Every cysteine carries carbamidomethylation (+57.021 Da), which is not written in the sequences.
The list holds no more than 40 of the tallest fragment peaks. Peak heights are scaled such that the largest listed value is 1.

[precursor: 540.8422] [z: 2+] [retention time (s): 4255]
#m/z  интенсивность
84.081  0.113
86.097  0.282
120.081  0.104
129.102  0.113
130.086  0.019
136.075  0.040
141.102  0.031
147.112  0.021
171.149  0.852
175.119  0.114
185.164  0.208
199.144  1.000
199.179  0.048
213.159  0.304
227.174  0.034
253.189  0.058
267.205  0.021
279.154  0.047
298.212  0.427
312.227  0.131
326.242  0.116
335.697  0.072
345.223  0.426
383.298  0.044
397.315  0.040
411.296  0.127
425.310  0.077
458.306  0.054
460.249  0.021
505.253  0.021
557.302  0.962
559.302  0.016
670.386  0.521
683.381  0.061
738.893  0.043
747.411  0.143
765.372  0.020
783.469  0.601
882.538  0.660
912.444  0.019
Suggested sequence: VVVLLPDGIR, probability 99%
Modified residues: none
Theoretical neutral mass: 1079.6703 Da
Matched intensity: 88%
Cleavages seen: 7 of 9
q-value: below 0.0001
Protein match: Cystathionine beta-synthase (100115316, A0A7M7GAW2)
Protein's organism: Nasonia vitripennis
Observed mass: 1079.670 Da
Stretches of unproven order: G8-I9
Annotation: 86.097 (imm. L/I); 171.149 (a2); 175.119 (y1); 185.164 (internal VL-CO); 199.144 (b2); 199.179 (internal LL-CO); 213.159 (internal VL); 227.174 (internal LL); 279.154 (y5++); 298.212 (b3); 312.227 (internal VVL); 326.242 (internal VLL); 335.697 (y6++); 345.223 (y3); 383.298 (a4); 411.296 (b4); 425.310 (internal VVLL); 460.249 (y4); 557.302 (y5); 670.386 (y6); 783.469 (y7); 882.538 (y8)

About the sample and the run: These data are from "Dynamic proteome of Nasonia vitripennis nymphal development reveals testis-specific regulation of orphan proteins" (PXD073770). Taxon: Nasonia vitripennis. Protease for the digest: trypsin. Run on Q Exactive HF.